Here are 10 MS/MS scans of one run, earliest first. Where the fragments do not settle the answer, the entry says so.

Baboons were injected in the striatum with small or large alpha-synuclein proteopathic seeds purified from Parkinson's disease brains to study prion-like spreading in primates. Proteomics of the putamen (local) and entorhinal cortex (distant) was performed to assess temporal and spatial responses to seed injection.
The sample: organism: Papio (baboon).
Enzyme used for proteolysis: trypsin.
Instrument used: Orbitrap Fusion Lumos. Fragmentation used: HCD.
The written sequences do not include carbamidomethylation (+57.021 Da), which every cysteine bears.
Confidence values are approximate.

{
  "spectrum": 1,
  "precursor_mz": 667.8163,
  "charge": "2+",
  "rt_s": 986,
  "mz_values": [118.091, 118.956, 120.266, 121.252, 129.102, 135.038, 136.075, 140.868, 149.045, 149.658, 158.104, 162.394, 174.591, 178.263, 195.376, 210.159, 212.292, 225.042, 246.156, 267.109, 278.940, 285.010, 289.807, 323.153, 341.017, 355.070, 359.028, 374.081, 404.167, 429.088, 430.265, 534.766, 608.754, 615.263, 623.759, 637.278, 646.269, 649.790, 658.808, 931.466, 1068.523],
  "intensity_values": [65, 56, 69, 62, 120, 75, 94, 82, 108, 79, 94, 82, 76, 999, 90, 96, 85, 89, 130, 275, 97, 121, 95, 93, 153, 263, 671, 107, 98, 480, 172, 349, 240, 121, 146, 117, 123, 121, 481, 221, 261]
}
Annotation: 430.265 (y4), 931.466 (y9), 1068.523 (y10), 534.766 (y10++), 267.109 (b2), 404.167 (b3), 646.269 (b6), 129.102 (y1-H2O), 658.808 (parent-H2O++)
Hits:
1. EHHGNAMQPSVK - good, 90%

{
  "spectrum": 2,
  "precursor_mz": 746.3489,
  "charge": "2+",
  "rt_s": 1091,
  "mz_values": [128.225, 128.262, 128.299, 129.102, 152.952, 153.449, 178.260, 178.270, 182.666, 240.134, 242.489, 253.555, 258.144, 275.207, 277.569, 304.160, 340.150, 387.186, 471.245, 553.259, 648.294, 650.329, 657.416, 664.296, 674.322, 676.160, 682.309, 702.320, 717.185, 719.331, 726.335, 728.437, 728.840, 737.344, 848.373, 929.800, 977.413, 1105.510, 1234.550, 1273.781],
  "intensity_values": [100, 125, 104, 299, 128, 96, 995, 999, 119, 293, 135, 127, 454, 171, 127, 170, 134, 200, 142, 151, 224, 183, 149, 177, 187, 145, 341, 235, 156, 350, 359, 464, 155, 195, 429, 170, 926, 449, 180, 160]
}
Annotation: 304.160 (y2), 648.294 (y5), 719.331 (y6), 848.373 (y7), 977.413 (y8), 1105.510 (y9), 553.259 (y9++), 1234.550 (y10), 674.322 (y11++), 258.144 (b3), 387.186 (b4), 240.134 (b3-H2O), 737.344 (parent-H2O++)
Hits:
1. SGLEKEEASQEER - firm, 99%

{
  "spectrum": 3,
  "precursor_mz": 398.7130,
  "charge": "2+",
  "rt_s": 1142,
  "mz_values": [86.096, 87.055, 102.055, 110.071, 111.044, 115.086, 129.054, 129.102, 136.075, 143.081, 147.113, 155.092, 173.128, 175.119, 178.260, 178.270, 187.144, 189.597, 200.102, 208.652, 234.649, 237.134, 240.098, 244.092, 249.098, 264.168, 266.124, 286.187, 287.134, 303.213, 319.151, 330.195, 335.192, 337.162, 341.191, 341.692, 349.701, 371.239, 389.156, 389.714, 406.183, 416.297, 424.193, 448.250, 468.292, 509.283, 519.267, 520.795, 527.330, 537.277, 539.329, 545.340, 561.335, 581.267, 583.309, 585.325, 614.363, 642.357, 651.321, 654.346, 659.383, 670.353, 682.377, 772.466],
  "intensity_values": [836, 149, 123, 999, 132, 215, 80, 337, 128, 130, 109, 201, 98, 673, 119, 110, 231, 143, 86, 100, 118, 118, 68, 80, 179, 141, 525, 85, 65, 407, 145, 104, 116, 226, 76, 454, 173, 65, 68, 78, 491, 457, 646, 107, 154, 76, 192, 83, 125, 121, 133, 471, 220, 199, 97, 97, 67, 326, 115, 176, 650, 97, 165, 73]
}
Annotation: 147.113 (y1), 335.192 (y3), 583.309 (y5), 654.346 (y6), 143.081 (b2), 129.102 (y1-H2O), 115.086 (a2)
Hits:
1. AAATFTSK - good, 90%
Likely also present: HQASINELKR, 3+, precursor 399.22. Ions: 175.119 (y1), 266.124 (b2), 303.213 (y2), 337.162 (b3), 416.297 (y3), 424.193 (b4), 537.277 (b5), 545.340 (y4), 651.321 (b6), 659.383 (y5), 772.466 (y6)

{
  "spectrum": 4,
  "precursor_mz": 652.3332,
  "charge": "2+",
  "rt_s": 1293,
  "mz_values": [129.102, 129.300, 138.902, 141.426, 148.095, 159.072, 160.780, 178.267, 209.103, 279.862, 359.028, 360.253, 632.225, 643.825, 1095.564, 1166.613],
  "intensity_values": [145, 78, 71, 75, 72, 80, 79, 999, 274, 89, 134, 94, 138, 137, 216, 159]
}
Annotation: 1095.564 (y9), 1166.613 (y10), 209.103 (b2), 643.825 (parent-NH3++)
Hits:
1. HATRHQAPTER - tentative, 60%

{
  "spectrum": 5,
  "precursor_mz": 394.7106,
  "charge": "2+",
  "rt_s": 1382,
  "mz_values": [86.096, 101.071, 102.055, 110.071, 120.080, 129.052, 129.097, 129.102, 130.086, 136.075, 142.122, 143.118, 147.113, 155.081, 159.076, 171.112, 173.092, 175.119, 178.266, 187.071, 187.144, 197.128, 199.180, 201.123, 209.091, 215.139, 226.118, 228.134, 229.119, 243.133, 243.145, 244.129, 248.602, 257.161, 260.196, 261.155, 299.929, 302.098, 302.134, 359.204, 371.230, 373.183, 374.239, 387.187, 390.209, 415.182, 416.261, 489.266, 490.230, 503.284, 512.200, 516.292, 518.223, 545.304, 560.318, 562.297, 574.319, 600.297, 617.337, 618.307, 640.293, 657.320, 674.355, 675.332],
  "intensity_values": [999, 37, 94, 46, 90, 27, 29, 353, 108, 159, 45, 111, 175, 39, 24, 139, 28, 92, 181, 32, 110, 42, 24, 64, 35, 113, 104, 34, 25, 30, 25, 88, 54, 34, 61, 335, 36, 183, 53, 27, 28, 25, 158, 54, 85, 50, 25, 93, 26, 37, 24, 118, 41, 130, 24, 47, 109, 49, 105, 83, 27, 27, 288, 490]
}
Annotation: 147.113 (y1), 261.155 (y2), 374.239 (y3), 489.266 (y4), 618.307 (y5), 675.332 (y6), 171.112 (b2), 415.182 (b4), 129.102 (y1-H2O), 130.086 (y1-NH3), 243.145 (y2-H2O), 244.129 (y2-NH3), 600.297 (y5-H2O), 657.320 (y6-H2O), 143.118 (a2), 387.187 (a4), 159.076 (int GE-CO), 187.071 (int GE), 201.123 (int DL-CO), 228.134 (int LN), 229.119 (int DL), 302.098 (int GED), 86.096 (imm L/I), 102.055 (imm E)
Hits:
1. LGEDLNK - firm, 99%

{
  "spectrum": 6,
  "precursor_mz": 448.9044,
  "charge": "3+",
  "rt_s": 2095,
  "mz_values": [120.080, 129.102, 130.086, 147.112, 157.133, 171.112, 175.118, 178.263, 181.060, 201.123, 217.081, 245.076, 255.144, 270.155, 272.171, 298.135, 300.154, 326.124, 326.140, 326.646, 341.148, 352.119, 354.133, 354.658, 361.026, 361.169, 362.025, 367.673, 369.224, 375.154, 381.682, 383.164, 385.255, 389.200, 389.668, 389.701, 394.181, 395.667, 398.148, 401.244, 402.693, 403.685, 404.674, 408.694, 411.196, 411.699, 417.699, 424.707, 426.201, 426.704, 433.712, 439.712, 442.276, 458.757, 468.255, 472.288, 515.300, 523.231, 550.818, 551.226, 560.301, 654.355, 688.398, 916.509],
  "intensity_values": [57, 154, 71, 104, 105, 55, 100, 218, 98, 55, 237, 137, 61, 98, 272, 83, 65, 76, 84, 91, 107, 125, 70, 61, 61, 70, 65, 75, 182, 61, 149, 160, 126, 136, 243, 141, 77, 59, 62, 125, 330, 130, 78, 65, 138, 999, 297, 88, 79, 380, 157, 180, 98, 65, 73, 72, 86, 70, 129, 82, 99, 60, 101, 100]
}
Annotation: 147.112 (y1), 560.301 (y5), 688.398 (y6), 401.244 (y7++), 916.509 (y8), 458.757 (y8++), 515.300 (y9++), 550.818 (y10++), 245.076 (b2), 129.102 (y1-H2O), 130.086 (y1-NH3), 217.081 (a2)
Hits:
1. DEALDIKNEAVK - firm, 99%

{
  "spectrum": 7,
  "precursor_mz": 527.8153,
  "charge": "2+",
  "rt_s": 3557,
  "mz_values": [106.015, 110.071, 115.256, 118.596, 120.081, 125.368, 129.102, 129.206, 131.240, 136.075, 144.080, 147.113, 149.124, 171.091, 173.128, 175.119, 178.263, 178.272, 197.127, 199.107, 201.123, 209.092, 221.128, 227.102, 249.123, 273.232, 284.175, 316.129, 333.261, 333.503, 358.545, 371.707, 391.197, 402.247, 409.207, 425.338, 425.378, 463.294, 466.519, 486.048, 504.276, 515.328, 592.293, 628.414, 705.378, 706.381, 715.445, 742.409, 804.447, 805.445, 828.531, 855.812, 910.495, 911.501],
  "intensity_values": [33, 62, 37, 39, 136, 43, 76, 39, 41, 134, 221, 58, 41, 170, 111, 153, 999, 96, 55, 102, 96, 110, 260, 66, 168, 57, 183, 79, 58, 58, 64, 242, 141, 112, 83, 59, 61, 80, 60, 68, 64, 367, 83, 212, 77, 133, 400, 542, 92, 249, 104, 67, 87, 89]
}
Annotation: 175.119 (y1), 402.247 (y3), 515.328 (y4), 628.414 (y5), 715.445 (y6), 828.531 (y7), 463.294 (y8++), 227.102 (b2), 209.092 (b2-H2O), 409.207 (b4-H2O), 199.107 (a2)
Hits:
1. EPLSLINLR - firm, 99%

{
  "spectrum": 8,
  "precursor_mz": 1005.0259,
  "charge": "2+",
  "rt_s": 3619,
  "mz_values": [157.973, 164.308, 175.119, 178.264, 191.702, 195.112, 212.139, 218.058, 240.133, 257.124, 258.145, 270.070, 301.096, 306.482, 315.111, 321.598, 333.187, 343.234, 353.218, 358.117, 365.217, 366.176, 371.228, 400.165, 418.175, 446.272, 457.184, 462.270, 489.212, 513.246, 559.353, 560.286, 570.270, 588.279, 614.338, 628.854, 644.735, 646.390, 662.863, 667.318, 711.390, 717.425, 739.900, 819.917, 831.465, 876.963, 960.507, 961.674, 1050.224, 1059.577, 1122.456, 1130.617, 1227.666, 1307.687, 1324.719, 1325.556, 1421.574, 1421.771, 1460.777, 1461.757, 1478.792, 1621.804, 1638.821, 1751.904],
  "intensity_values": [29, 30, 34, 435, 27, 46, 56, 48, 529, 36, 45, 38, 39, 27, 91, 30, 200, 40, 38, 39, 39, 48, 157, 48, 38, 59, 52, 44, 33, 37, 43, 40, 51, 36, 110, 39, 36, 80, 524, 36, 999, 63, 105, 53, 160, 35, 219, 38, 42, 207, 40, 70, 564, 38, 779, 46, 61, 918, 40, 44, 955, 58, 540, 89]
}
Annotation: 175.119 (y1), 333.187 (y3), 446.272 (y4), 559.353 (y5), 646.390 (y6), 717.425 (y7), 831.465 (y8), 960.507 (y9), 1059.577 (y10), 1130.617 (y11), 1227.666 (y12), 614.338 (y12++), 1324.719 (y13), 662.863 (y13++), 1421.771 (y14), 711.390 (y14++), 1478.792 (y15), 739.900 (y15++), 1638.821 (y16), 819.917 (y16++), 1751.904 (y17), 258.145 (b3), 371.228 (b4), 588.279 (b6), 1307.687 (y13-NH3), 1460.777 (y15-H2O), 1461.757 (y15-NH3), 1621.804 (y16-NH3), 240.133 (b3-H2O), 353.218 (b4-H2O), 513.246 (b5-H2O), 570.270 (b6-H2O), 667.318 (b7-H2O), 343.234 (a4), 560.286 (a6), 195.112 (int PP), 218.058 (int CG), 315.111 (int CGP), 365.217 (int PPAV), 462.270 (int PPPAV)
Hits:
1. GTVLCGPPPAVENASLIGTR - firm, 99%

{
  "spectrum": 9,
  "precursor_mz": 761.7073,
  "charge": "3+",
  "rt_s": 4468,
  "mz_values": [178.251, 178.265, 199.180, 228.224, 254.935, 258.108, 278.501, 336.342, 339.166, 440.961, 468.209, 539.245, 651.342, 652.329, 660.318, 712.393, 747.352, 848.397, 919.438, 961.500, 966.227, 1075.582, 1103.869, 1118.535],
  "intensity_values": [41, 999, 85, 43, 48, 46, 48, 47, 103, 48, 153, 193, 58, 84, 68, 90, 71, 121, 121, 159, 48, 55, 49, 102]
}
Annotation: 660.318 (y6), 747.352 (y7), 848.397 (y8), 919.438 (y9), 1118.535 (y11), 339.166 (b3), 468.209 (b4), 539.245 (b5), 652.329 (b6)
Hits:
1. [Gln->pyro-Glu]-QVQEAIAGISNAAQATSPTDEAK - good, 90%

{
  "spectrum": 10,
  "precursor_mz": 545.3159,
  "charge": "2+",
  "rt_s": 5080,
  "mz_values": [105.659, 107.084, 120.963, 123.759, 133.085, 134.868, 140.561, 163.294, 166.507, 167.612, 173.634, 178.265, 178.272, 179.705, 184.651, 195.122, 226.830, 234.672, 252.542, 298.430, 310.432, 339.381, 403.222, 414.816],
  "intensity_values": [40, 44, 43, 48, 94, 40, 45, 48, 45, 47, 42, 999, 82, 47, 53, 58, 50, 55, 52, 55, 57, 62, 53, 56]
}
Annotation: 403.222 (b4)
Hits:
1. TTISQQVKGK - tentative, 60%